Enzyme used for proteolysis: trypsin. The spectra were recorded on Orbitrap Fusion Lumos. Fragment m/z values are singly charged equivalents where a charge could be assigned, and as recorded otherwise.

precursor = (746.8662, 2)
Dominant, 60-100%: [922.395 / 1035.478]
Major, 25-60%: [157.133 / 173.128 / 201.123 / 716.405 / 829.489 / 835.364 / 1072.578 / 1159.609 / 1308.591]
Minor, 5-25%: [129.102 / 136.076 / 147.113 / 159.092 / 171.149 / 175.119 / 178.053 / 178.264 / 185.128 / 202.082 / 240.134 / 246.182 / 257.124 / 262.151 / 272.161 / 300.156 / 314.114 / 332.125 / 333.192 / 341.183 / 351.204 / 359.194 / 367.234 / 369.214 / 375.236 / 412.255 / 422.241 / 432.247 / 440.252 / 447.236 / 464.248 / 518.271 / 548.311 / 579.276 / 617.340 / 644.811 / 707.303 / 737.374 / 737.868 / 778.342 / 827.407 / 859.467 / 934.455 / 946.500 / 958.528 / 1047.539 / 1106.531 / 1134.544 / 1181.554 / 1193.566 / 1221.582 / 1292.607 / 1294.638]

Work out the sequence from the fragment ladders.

The precursor at m/z 746.8662 with charge 2+ has a neutral mass of 1491.718 Da.

y series | from C-terminus | start H2O + H+ (19.018):
y1 147.113: +128.095 = K
y2 246.182: +99.069 = V
y ion 432.247: +186.065 = possibly W, or A + D, or E + G (order not shown)
y ion 707.303: +275.056 = possibly C(+57.02) + D (order not shown)
y ion 778.342: +71.039 = A
y ion 835.364: +57.022 = G
y ion 922.395: +87.031 = S
y ion 1035.478: +113.083 = L/I
y ion 1134.544: +99.066 = V
y ion 1221.582: +87.038 = S
y ion 1292.607: +71.025 = A
Taking the last y ion from MH+ leaves 200.12 = possibly L/I + S, or T + V (order not shown)

b series read N-terminus first; origin at a proton (1.007):
b2 201.123: +200.116 = possibly L/I + S, or T + V (order not shown)
b3 272.161: +71.038 = A
b4 359.194: +87.033 = S

Result: (200.116 Da)ASVLSGA(275.056 Da)(186.065 Da)VK, incomplete where a mass is shown. Each L may be isoleucine.

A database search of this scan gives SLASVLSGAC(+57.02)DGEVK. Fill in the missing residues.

Gap 200.116 -> SL (200.116)
Gap 275.056 -> C(+57.02)D (275.058)
Gap 186.065 -> GE (186.064)
Whole peptide: calculated 1491.724 Da, measured 1491.718.

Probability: 0.99
Peak annotations: y1 147.113; y2 246.182; y4 432.247; y6 707.303; y7 778.342; y8 835.364; y9 922.395; y10 1035.478; y11 1134.544; y12 1221.582; y13 1292.607; b2 201.123; b3 272.161; b4 359.194; y1-H2O 129.102; b4-H2O 341.183; b5-H2O 440.252; a2 173.128; p-H2O^2+ 737.868; internal-LA-CO 157.133; internal-LA 185.128